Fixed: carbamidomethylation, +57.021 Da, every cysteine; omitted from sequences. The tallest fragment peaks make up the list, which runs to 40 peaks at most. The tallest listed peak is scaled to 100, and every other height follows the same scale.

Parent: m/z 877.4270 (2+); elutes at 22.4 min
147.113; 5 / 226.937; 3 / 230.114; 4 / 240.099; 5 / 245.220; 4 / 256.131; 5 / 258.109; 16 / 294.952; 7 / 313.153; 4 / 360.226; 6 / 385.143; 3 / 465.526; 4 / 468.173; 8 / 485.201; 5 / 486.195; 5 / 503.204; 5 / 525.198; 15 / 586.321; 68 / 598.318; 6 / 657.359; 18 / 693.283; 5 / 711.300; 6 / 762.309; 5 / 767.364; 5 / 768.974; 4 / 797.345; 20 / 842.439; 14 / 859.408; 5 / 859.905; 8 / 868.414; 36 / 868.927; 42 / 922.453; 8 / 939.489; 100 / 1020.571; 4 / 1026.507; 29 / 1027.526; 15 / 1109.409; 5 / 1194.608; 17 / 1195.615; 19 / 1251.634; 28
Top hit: QESGTGPASPGQAPENVK (0.99)
Modified residues: none
Theoretical neutral mass: 1752.8279 Da
Bond coverage: 9 of 17
Source protein: Krueppel-like factor 15 (KLF15, Q9UIH9)
Location: 230-247
Stretches of unproven order: Q1-E2, S3-T5, P7-S9, G11-Q12, P14-E15, N16-V17
Assigned peaks:
y9	939.489
y5	586.321
precursor-H2O^2	868.414
y13	1251.634
b9-H2O	797.345
y12 13C	1195.615
y6	657.359
y12	1194.608
b2	258.109
y8	842.439
y9-NH3	922.453
b8-NH3	711.300
y3	360.226
b5	503.204
b5-H2O	485.201
b2-H2O	240.099
y1	147.113
internal-TGP	256.131
internal-GTGP	313.153
a2	230.114

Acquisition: Species: Homo sapiens. The digesting enzyme was trypsin. Fragmentation: HCD.